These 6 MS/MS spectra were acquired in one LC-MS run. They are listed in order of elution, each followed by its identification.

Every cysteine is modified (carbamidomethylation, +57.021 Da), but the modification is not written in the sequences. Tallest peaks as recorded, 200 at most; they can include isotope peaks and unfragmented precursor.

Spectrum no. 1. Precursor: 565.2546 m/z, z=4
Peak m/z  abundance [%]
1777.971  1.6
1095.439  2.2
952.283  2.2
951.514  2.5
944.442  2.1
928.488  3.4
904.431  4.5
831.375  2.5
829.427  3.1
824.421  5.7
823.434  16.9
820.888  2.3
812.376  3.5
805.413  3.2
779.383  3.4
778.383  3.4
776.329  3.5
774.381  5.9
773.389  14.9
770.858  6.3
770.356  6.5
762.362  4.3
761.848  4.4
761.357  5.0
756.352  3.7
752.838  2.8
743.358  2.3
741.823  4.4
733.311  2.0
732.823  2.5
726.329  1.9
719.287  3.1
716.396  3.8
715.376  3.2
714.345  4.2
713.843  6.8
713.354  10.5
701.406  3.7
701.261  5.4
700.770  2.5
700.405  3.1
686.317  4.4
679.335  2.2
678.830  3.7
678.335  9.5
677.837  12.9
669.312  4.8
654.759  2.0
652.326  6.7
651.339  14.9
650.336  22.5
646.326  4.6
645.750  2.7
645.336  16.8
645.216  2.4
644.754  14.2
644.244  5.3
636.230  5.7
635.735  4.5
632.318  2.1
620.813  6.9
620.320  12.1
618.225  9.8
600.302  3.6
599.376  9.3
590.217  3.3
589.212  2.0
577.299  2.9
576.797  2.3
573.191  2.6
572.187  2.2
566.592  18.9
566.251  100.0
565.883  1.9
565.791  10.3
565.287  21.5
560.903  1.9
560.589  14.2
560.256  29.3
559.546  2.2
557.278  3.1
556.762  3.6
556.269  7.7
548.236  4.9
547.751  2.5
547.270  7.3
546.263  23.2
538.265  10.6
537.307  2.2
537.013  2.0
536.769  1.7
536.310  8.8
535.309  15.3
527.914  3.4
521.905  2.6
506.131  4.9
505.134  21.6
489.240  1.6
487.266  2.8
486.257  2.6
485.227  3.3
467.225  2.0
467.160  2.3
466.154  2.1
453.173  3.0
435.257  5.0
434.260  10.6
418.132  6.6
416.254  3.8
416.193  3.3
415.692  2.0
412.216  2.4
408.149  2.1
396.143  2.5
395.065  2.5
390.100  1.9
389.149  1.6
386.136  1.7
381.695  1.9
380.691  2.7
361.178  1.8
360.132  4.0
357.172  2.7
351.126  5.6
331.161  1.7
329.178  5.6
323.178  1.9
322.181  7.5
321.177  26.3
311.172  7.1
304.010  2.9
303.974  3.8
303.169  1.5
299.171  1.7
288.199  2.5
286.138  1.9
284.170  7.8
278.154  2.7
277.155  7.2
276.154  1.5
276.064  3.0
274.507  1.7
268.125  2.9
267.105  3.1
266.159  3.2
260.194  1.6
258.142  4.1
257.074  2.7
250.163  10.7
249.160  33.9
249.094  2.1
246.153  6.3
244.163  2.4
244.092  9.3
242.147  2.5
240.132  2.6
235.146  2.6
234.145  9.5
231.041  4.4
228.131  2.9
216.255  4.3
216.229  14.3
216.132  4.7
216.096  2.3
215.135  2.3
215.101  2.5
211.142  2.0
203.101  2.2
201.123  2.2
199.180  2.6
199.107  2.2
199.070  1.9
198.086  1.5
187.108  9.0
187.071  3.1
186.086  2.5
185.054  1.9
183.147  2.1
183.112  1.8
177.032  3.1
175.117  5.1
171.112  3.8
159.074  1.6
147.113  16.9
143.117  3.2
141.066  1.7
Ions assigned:
- y1, 147.113
- y2, 284.170
- y5++, 299.171
- y7, 823.434
- y7++, 412.216
- y8, 951.514
- y10++, 576.797
- y11++, 620.320
- y12++, 677.837
- y13++, 713.354
- y15++, 820.888
- b2, 276.064
- b3, 390.100
- b4, 505.134
- b5, 618.225
- y2-H2O, 266.159
- y7-H2O, 805.413
- y12-NH3++, 669.312
- y14-H2O++, 761.357
- y14-NH3++, 761.848
- y15-NH3++, 812.376
- b6-H2O, 701.261
- y10++ isotope, 577.299
- y12++ isotope, 678.335
Best candidate: CDNDLTNADSNSKPEEAIHK
Confidence in the match: 0.90
Next best: none in contention

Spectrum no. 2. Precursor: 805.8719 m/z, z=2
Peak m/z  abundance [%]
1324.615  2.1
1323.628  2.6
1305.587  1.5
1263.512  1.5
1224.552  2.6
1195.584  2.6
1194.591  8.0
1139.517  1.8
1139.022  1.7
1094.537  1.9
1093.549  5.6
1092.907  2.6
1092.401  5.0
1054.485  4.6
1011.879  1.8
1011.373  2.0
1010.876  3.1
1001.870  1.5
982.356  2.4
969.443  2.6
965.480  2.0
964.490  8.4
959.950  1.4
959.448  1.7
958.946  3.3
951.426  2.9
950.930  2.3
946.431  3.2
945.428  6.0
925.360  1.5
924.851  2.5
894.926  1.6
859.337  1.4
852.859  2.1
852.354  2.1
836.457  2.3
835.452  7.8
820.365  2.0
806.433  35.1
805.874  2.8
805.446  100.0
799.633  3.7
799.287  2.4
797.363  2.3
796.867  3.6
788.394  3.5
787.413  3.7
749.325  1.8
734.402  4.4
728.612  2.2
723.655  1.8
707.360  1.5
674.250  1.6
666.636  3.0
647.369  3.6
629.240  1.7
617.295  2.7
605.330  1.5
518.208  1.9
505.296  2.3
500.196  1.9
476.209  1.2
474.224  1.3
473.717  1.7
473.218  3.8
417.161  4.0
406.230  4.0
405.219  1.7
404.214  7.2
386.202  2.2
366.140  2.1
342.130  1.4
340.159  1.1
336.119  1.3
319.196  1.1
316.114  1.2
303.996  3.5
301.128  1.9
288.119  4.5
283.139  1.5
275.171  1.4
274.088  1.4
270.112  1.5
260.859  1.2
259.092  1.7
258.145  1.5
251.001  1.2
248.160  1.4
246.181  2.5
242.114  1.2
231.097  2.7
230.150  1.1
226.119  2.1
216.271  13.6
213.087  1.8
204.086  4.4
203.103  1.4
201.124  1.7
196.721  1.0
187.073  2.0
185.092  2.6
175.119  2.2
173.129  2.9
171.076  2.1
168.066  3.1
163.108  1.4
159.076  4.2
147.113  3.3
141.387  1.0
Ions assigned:
- y1, 147.113
- y2, 246.181
- y6, 647.369
- y7, 734.402
- y8, 835.452
- y9, 964.490
- y11, 1194.591
- y12, 1323.628
- b2, 159.076
- b3, 288.119
- b4, 417.161
- b5, 518.208
- b3-H2O, 270.112
- b5-H2O, 500.196
- b6-H2O, 629.240
- b8-H2O, 859.337
- prec-H2O++, 796.867
- prec++, 805.874
- int(GEE), 316.114
- prec-H2O++ isotope, 797.363
- y8 isotope, 836.457
- y11 isotope, 1195.584
Best candidate: TGEETEETSSSNLVK
Confidence in the match: 0.99
Next best: none in contention

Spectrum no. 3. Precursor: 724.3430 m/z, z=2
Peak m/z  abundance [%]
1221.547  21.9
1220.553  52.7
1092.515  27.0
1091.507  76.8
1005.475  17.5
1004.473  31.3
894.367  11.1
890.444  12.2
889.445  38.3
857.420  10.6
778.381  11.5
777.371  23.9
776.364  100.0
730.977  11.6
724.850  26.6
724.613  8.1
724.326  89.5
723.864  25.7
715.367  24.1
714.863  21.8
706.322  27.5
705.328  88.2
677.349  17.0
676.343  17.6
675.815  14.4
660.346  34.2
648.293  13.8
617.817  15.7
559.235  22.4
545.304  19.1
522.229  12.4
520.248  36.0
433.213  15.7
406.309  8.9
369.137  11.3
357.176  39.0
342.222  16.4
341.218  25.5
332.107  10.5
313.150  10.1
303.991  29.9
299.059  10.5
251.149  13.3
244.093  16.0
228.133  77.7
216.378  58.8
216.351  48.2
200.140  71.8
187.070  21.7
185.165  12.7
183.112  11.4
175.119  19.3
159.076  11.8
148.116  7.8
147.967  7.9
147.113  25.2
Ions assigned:
- y1, 175.119
- y5, 433.213
- y6, 520.248
- y8, 705.328
- y9, 776.364
- y10, 889.445
- y11, 1004.473
- y12, 1091.507
- y13, 1220.553
- b2, 228.133
- b3, 357.176
- b5, 559.235
- a2, 200.140
- int(ESD), 332.107
- y9 isotope, 777.371
- y9 2nd isotope, 778.381
- y10 isotope, 890.444
- y11 isotope, 1005.475
- y12 isotope, 1092.515
- y13 isotope, 1221.547
Best candidate: NLESDIAGQSGGSGR
Confidence in the match: 0.99
Next best: none in contention

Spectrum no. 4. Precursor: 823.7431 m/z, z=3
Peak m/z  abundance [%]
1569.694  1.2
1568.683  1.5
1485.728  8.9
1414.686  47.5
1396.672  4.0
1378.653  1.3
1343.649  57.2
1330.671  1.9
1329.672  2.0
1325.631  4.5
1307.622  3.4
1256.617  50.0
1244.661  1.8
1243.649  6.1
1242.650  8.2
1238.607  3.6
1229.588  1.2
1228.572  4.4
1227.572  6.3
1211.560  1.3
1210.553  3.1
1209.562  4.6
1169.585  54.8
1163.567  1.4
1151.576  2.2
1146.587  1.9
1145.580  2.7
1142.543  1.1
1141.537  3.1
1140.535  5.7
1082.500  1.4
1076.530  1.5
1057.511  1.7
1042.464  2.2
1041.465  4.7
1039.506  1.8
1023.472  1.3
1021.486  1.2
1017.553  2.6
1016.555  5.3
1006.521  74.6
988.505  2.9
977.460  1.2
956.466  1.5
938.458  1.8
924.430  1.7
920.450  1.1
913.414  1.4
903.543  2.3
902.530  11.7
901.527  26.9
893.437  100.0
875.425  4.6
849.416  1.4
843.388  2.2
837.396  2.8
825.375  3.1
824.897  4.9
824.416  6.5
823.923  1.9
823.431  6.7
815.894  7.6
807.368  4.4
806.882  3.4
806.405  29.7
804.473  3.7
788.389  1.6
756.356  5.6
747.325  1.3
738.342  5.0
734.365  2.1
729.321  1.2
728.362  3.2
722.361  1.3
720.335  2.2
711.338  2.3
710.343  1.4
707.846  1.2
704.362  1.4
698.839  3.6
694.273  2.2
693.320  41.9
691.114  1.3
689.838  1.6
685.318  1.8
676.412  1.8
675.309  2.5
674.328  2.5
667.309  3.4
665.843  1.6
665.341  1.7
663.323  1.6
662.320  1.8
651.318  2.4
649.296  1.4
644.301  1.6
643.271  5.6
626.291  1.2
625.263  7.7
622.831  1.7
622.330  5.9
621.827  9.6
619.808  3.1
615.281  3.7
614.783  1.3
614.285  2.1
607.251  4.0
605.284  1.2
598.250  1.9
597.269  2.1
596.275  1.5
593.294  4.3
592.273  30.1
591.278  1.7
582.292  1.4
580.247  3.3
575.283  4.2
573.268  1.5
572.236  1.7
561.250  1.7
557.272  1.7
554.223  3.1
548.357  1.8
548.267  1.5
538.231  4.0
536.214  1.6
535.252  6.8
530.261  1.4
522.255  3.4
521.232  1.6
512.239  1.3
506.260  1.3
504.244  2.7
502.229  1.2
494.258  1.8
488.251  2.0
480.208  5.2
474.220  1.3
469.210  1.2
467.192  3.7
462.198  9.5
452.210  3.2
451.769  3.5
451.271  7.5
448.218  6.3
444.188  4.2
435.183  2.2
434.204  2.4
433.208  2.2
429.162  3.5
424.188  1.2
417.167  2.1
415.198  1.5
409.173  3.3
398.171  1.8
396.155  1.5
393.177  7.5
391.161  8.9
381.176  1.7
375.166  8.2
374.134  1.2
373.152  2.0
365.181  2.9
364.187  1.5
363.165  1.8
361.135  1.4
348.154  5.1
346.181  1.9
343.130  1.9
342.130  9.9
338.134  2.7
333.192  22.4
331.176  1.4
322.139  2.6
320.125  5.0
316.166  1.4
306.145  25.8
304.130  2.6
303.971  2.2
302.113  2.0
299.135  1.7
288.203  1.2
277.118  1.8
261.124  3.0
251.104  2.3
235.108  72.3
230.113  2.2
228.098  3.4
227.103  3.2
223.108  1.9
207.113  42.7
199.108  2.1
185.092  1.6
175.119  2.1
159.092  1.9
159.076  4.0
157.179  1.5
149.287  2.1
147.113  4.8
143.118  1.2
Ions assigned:
- y1, 175.119
- y2, 288.203
- y4, 548.357
- y5, 676.412
- y7, 804.473
- y8, 901.527
- y8++, 451.271
- y9, 1016.555
- y10, 1145.580
- y11, 1242.650
- y11++, 621.827
- y12, 1329.672
- y12++, 665.341
- b8, 913.414
- b9, 1041.465
- b9++, 521.232
- b10, 1140.535
- b11, 1227.572
- b11++, 614.285
- b14, 1568.683
- b8-CH4SO, 849.416
- b9-H2O++, 512.239
- b10-CH4SO, 1076.530
- b11-CH4SO, 1163.567
- b11-H2O, 1209.562
- b11-H2O++, 605.284
- b20-H2O++, 1082.500
- a2, 143.118
- y8++ isotope, 451.769
- b11++ isotope, 614.783
- y11++ isotope, 622.330
- y11++ 2nd isotope, 622.831
- y12++ isotope, 665.843
- y8 isotope, 902.530
- y9 isotope, 1017.553
- b9 isotope, 1042.464
- b10 isotope, 1141.537
- b10 2nd isotope, 1142.543
- y10 isotope, 1146.587
- b11 isotope, 1228.572
- y11 isotope, 1243.649
- y11 2nd isotope, 1244.661
- y12 isotope, 1330.671
- b14 isotope, 1569.694
Best candidate: GLTM[Oxidation]LDHEQVSPEDPGAQFLIR
Confidence in the match: 0.90
Next best: none in contention

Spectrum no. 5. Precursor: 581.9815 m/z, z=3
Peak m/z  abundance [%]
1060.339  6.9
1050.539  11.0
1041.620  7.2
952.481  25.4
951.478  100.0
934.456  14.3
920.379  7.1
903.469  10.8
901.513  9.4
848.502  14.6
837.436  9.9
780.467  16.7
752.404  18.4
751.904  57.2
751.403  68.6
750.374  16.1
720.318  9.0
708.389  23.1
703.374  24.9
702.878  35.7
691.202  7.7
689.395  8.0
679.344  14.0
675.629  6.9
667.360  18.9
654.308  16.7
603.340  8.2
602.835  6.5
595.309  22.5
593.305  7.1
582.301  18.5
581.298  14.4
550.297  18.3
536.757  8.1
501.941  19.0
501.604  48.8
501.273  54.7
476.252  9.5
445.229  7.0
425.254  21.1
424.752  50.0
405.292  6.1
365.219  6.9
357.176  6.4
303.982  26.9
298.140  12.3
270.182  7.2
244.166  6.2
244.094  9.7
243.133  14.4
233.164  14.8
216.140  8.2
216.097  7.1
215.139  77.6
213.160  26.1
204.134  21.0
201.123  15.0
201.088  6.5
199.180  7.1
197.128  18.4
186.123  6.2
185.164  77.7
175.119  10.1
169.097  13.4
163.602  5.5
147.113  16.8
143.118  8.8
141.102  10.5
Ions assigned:
- y1, 147.113
- y2, 204.134
- y7, 848.502
- y7++, 424.752
- y10++, 602.835
- y11++, 667.360
- y12++, 702.878
- y13++, 751.403
- y13+++, 501.273
- b2, 243.133
- y2-H2O, 186.123
- a2, 215.139
- int(PAE), 298.140
- int(QLD), 357.176
- int(PAEQLD), 654.308
- a2 isotope, 216.140
- y7++ isotope, 425.254
- y13+++ isotope, 501.604
- y13+++ 2nd isotope, 501.941
- y10++ isotope, 603.340
- y12++ isotope, 703.374
- y13++ isotope, 751.904
- y13++ 2nd isotope, 752.404
Best candidate: EIPAEQLDFRDLLGK
Confidence in the match: 0.99
Next best: none in contention

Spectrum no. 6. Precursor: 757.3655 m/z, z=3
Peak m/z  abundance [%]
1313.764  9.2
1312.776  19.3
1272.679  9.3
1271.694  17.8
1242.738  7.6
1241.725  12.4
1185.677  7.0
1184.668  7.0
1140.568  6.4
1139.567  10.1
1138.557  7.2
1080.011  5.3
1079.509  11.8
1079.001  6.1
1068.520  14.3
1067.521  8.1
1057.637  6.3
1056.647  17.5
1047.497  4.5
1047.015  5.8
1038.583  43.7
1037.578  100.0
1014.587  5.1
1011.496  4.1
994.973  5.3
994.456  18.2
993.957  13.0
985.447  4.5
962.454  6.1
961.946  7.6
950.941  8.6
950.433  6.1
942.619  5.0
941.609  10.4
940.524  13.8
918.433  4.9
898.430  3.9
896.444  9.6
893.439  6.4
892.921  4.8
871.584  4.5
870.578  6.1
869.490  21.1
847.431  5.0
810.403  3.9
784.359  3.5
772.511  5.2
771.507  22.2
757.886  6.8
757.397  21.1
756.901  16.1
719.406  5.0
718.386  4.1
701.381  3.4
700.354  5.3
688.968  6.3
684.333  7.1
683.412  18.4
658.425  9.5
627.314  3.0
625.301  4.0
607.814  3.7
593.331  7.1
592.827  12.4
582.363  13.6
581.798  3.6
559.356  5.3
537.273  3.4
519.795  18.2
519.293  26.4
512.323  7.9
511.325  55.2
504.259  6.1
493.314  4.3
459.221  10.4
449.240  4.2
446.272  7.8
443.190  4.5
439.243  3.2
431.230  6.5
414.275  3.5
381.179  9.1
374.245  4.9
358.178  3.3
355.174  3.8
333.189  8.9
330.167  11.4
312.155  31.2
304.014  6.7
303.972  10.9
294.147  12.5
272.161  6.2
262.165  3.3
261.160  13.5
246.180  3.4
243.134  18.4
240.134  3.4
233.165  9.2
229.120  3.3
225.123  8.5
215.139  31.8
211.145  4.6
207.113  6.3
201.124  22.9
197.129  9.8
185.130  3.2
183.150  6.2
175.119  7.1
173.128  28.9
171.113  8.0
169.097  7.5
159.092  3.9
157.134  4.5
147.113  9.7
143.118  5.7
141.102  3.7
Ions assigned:
- y1, 147.113
- y2, 294.147
- y3, 381.179
- y5, 537.273
- y6, 684.333
- y10++, 581.798
- y15++, 892.921
- y16++, 950.433
- y17++, 993.957
- y19++, 1079.001
- b2, 171.113
- y7-CH4SO, 719.406
- y9-H2O++, 504.259
- y16-CH4SO++, 918.433
- y17-CH4SO++, 961.946
- y17-NH3++, 985.447
- a2, 143.118
- y16++ isotope, 950.941
- y17-CH4SO++ isotope, 962.454
- y17++ isotope, 994.456
- y19++ isotope, 1079.509
- y19++ 2nd isotope, 1080.011
Best candidate: LGLSDMNVYDHELVFGVSM[Oxidation]K
Confidence in the match: 0.90
Next best: none in contention
Another precursor seems to contribute: EISFPAWTAPPGIK (2+), giving b2 243.134, b3 330.167, y5 511.325, y6 582.363, y7 683.412, y8 869.490, y9 940.524, y10 1037.578

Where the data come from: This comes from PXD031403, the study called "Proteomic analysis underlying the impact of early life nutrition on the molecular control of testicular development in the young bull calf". Sample species: Bos taurus. Experimental condition: material: testes parenchyma. The enzyme used for digestion was trypsin. Recorded with HCD fragmentation (instrument: Q Exactive).